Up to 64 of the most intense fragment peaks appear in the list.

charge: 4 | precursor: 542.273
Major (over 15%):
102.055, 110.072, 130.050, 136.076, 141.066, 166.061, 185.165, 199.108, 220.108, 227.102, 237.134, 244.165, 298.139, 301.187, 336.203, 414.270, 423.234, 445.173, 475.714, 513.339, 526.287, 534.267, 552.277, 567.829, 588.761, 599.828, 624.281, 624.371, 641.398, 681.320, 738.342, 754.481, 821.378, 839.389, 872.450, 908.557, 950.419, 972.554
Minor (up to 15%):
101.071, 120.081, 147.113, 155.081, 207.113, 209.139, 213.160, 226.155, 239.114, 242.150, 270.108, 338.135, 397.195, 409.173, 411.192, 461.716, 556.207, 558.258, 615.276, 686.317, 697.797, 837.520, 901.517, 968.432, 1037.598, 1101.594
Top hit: VHVSEEGTEPEAM(+15.99)LQVLGPK, probability 99%
Mods: oxidation on M13; Formula: C93H152N24O33S; Calculated monoisotopic mass: 2165.0674 Da; Matched intensity: 85%; Backbone bonds with an ion: 18 of 19; Source protein: Gelsolin (GSN, P06396); Residues: 258-277; Observed mass: 2165.063 Da; Order taken from the database: V1-H2
Peaks accounted for: y1+ 147.113 | y2+ 244.165 | y3+ 301.187 | y4+ 414.270 | y5+ 513.339 | y6+ 641.398 | y7+ 754.481 | y8+ 901.517 | y9+ 972.554 | y10+ 1101.594 | y11++ 599.828 | b2+ 237.134 | b3+ 336.203 | b4+ 423.234 | b5+ 552.277 | b6+ 681.320 | b7+ 738.342 | b8+ 839.389 | b9+ 968.432 | y2-H2O+ 226.155 | y6-NH3+ 624.371 | y8-CH4SO+ 837.520 | y9-CH4SO+ 908.557 | y10-CH4SO+ 1037.598 | y11-CH4SO++ 567.829 | b5-H2O+ 534.267 | b8-H2O+ 821.378 | b8-H2O++ 411.192 | b9-H2O+ 950.419 | b9-H2O++ 475.714 | b11-H2O++ 588.761 | b12-H2O++ 624.281 | b13-H2O++ 697.797 | a2+ 209.139 | internal GP 155.081 | internal VL-CO 185.165 | internal EP-CO 199.108 | internal VL 213.160 | internal EP 227.102 | internal LQ 242.150 | internal PEA 298.139 | internal PEAM(+15.99) 445.173 | internal PEAM(+15.99)L 558.258 | internal PEAM(+15.99)LQ 686.317 | immonium Q 101.071 | immonium E 102.055 | immonium H 110.072

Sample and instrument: organism=Homo sapiens. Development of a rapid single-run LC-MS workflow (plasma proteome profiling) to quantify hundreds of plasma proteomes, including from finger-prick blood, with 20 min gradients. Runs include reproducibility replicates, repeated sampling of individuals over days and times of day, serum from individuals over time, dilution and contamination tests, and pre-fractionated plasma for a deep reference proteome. Sample conditions: extract: depleted plasma, basic reversed-phase peptide fraction; fraction: 5. Proteins were digested with trypsin. Which fragmentation method? HCD.